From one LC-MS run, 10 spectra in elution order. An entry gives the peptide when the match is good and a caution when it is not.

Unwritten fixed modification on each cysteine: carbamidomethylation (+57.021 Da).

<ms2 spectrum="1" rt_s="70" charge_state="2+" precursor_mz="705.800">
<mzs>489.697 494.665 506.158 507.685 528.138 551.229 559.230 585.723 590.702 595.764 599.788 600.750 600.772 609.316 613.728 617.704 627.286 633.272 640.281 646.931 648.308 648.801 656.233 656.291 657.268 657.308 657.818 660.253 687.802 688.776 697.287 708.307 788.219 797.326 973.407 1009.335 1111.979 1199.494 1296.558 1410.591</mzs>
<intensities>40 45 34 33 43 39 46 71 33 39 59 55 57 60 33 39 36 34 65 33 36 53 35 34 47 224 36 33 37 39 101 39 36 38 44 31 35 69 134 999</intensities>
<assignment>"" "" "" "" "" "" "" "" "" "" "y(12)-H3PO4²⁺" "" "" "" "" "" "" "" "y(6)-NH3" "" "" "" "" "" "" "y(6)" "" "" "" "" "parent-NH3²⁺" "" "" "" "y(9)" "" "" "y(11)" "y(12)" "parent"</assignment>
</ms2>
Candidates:
  NPPENSDS[+79.9663]GTGKK, tentative
  NPPENSDSGT[+79.9663]GKK, tentative
Species: Homo sapiens | Observed mass: 1409.585 Da

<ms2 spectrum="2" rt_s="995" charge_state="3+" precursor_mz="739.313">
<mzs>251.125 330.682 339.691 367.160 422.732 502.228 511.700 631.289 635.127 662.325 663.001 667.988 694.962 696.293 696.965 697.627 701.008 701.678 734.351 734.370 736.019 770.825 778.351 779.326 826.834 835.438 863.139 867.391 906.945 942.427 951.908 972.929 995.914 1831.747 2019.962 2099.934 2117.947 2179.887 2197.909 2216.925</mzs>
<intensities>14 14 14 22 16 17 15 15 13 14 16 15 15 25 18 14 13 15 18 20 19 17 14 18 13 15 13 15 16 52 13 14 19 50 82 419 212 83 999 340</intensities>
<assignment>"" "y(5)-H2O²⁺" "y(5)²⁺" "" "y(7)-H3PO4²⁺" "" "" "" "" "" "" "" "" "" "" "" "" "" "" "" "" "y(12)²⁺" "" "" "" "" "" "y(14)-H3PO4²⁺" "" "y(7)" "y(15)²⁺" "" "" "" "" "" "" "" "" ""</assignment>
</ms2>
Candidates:
  EPSAYQSSTRS[+79.9663]PS[+79.9663]PYSRR, tentative
  EPSAYQS[+79.9663]STRSPS[+79.9663]PYSRR, speculative
  EPSAYQSS[+79.9663]TRSPS[+79.9663]PYSRR, speculative
Observed mass: 2214.917 Da

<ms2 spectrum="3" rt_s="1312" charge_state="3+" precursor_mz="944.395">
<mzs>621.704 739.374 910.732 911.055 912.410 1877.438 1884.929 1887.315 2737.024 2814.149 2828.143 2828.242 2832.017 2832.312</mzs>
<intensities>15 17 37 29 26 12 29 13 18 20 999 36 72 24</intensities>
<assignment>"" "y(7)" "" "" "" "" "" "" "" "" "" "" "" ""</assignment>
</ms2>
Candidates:
  RREEGPPPPS[+79.9663]PDGASS[+79.9663]DAEPEPPSGR, speculative
  RREEGPPPPS[+79.9663]PDGAS[+79.9663]SDAEPEPPSGR, speculative
  RREEGPPPPSPDGAS[+79.9663]S[+79.9663]DAEPEPPSGR, speculative
Observed mass: 2830.163 Da

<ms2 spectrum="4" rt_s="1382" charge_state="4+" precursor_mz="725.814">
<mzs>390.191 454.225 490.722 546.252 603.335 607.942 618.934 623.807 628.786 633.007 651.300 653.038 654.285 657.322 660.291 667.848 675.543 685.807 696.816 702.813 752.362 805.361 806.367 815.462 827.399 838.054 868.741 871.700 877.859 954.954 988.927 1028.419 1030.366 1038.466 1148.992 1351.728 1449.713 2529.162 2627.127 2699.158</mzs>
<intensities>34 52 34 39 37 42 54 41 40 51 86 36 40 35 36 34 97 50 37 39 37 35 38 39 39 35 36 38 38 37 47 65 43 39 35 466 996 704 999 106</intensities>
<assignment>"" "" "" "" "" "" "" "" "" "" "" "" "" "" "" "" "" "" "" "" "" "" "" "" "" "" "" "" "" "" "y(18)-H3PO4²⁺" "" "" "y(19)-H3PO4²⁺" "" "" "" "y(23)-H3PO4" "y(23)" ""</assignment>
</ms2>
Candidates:
  DSAPELNVS[+79.9663]SSETEEDKEEAKPDGEK, speculative
  DSAPELNVSSS[+79.9663]ETEEDKEEAKPDGEK, speculative
  DSAPELNVSS[+79.9663]SETEEDKEEAKPDGEK, speculative
  DSAPELNVSSSET[+79.9663]EEDKEEAKPDGEK, speculative
Observed mass: 2899.227 Da

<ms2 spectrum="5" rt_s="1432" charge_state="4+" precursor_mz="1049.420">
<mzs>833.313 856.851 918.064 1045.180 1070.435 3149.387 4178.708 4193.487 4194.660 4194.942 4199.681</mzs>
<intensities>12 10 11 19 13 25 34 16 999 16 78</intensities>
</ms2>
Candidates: no confident match
Observed mass: 4193.651 Da

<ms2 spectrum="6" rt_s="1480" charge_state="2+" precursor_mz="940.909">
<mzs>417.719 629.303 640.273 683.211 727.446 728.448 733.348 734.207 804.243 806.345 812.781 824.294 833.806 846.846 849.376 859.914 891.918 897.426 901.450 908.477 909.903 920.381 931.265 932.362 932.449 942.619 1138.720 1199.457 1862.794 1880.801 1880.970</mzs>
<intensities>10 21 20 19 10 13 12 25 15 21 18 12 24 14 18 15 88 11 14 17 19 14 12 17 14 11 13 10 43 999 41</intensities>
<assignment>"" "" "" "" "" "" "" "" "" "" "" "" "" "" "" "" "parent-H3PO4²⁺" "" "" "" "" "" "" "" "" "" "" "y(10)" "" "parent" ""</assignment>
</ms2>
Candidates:
  IERPGEGS[+79.9663]PM[+15.9949]VDNPMR, speculative
  IERPGEGS[+79.9663]PMVDNPM[+15.9949]R, speculative
Observed mass: 1879.803 Da

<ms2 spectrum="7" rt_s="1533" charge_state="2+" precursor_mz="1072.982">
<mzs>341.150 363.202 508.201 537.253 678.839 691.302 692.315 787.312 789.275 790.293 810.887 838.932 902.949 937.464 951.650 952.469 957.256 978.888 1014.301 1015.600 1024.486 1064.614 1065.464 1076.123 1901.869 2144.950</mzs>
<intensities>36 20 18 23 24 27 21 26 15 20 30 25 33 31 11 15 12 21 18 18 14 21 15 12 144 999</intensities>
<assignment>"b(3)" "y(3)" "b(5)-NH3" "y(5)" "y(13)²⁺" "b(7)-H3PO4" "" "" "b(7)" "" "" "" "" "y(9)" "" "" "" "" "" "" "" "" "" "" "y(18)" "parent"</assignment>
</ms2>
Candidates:
  DQPPSPS[+79.9663]PPPQSEALSSTSR, fair
  DQPPS[+79.9663]PSPPPQSEALSSTSR, speculative
Species: Homo sapiens | Observed mass: 2143.949 Da

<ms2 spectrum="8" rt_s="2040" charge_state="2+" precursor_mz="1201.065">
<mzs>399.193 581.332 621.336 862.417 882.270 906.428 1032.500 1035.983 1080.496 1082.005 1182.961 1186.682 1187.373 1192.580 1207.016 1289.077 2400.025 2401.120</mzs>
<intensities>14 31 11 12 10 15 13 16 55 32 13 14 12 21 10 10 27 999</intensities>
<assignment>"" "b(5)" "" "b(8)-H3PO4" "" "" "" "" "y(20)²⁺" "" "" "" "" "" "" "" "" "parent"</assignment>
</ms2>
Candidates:
  IQPLEPDS[+79.9663]PTGLSENPTPATEK, speculative
  IQPLEPDSPTGLSENPT[+79.9663]PATEK, speculative
  IQPLEPDSPTGLS[+79.9663]ENPTPATEK, speculative
  IQPLEPDSPTGLSENPTPAT[+79.9663]EK, speculative
Observed mass: 2400.115 Da

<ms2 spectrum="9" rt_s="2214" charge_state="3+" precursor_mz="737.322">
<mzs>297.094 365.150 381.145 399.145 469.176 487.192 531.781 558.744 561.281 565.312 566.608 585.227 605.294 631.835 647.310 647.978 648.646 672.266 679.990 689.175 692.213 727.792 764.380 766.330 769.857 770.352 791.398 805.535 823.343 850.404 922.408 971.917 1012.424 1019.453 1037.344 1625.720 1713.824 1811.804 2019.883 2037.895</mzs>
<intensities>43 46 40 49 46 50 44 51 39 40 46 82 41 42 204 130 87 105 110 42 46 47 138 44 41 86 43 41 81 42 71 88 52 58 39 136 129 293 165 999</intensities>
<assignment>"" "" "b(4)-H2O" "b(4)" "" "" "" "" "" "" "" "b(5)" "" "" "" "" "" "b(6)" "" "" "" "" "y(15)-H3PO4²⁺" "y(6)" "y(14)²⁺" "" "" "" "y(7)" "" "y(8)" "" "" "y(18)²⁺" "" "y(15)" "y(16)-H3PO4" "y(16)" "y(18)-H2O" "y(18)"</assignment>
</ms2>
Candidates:
  GDPEWSSETDALVGSRLSHS[+79.9663], speculative
  GDPEWSSETDALVGSRLS[+79.9663]HS, speculative
  GDPEWSSETDALVGS[+79.9663]RLSHS, speculative
Species: Homo sapiens | Observed mass: 2208.944 Da

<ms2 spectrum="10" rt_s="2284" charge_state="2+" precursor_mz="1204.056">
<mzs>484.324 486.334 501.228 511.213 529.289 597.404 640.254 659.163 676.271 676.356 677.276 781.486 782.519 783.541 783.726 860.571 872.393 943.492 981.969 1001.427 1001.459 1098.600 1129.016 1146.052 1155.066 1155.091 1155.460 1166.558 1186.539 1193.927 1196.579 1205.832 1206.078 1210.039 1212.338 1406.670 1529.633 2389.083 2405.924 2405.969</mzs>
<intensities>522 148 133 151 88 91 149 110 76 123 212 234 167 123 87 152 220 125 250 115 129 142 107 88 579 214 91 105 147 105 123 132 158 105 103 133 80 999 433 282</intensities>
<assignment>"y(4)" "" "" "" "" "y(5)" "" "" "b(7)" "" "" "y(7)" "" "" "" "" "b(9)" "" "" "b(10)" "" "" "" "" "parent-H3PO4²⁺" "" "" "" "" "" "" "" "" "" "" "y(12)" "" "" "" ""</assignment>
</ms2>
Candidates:
  SGTAETEPVEQDSS[+79.9663]QPSLPLVR, tentative
  SGTAETEPVEQDS[+79.9663]SQPSLPLVR, tentative
Species: Homo sapiens | Observed mass: 2406.097 Da

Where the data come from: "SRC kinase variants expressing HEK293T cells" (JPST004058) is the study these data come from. Sampled organism(s): Homo sapiens. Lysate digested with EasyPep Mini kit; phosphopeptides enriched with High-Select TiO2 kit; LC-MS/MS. Recorded for this sample: strain: HEK293T; material: cell lysate; extract: TiO2 phosphopeptide enrichment; genotype: GFP only (control). enzyme=trypsin.